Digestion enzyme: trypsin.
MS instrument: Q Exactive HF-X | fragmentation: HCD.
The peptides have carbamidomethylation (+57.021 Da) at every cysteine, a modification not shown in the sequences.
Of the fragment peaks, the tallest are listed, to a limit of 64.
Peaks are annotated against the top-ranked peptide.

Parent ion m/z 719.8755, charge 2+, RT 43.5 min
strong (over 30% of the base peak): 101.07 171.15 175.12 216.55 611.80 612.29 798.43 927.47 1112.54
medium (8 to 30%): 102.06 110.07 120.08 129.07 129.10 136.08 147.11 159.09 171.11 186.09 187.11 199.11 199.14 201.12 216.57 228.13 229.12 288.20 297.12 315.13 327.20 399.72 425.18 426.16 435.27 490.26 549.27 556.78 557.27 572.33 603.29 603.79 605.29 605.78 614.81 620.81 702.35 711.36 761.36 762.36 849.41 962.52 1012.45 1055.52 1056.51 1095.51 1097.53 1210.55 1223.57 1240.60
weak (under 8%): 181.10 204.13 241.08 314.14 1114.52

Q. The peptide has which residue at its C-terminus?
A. The residue is arginine (R).

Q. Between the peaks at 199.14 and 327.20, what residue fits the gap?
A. The observed gap, 128.06, agrees with the residue mass of glutamine (Q), 128.06.

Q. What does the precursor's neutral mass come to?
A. M = (m/z − 1.00728) × 2 = 1437.736 Da.

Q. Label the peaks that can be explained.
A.
| m/z | ion |
|---|---|
| 101.07 | imm(Q) |
| 102.06 | imm(E) |
| 110.07 | imm(H) |
| 120.08 | imm(F) |
| 171.15 | a2+ |
| 175.12 | y1+ |
| 186.09 | internal-QG |
| 199.14 | b2+ |
| 228.13 | internal-VQ |
| 288.20 | y2+ |
| 297.12 | internal-GQE-H2O |
| 314.14 | internal-QGQ |
| 315.13 | internal-GQE |
| 327.20 | b3+ |
| 399.72 | y6++ |
| 435.27 | y3+ |
| 556.78 | y9++ |
| 572.33 | y4+ |
| 611.80 | y10-H2O++ |
| 612.29 | y10-NH3++ |
| 620.81 | y10++ |
| 711.36 | prec-NH3++ |
| 798.43 | y6+ |
| 849.41 | b8-H2O+ |
| 927.47 | y7+ |
| 1055.52 | y8+ |
| 1095.51 | y9-NH3+ |
| 1112.54 | y9+ |
| 1223.57 | y10-NH3+ |
| 1240.60 | y10+ |

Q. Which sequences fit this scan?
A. VVQGQEPEHFLR
Assignment confidence: confident, 99%
Not ruled out: none in contention